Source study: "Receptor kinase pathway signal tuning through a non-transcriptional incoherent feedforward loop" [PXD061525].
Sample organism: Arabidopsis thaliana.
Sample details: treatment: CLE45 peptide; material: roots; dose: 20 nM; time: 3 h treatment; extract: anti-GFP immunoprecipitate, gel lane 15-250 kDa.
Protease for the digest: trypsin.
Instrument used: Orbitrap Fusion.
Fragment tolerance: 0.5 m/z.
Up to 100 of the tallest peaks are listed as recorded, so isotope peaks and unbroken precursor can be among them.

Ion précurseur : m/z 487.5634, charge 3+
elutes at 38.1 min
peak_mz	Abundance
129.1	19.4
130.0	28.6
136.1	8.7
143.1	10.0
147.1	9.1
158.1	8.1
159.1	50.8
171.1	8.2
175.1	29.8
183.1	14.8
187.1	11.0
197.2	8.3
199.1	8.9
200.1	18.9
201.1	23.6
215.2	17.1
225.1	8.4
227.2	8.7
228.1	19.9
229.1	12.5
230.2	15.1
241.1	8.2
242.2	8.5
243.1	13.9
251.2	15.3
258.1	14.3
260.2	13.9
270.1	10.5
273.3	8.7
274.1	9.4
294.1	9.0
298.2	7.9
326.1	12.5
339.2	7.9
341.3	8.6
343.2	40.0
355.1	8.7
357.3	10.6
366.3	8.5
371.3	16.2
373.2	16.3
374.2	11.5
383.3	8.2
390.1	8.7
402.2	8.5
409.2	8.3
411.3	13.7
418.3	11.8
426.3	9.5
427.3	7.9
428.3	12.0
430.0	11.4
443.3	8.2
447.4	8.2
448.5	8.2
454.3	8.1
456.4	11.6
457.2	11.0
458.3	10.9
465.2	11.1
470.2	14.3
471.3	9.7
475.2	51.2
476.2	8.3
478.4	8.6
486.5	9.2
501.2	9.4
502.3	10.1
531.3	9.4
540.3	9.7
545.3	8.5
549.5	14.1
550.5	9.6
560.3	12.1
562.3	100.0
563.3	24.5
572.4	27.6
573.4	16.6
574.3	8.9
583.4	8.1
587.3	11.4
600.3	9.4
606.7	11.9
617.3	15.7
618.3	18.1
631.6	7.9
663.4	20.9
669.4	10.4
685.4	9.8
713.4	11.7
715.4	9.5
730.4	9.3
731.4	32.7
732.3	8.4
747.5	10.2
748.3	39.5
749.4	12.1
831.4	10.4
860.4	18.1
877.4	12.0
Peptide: LNDLQEWSGQDR
Probability correct: 0.99
Other possibilities: none in contention
Modifications: none
Molecular formula: C61H93N19O23
Share of listed intensity explained: 32%
Bond coverage: 7 of 11
Observed mass: 1459.668 Da
Fragment assignments: 562.3 -> y5, 475.2 -> y4, 159.1 -> imm(W), 343.2 -> b3, 748.3 -> y6, 175.1 -> y1, 563.3 -> y5+i, 228.1 -> b2, 617.3 -> y10^2, 326.1 -> b3-NH3, 749.4 -> y6+i, 877.4 -> y7, 713.4 -> b6, 357.3 -> b6^2, 545.3 -> y5-NH3, 476.2 -> y4+i, 158.1 -> y1-NH3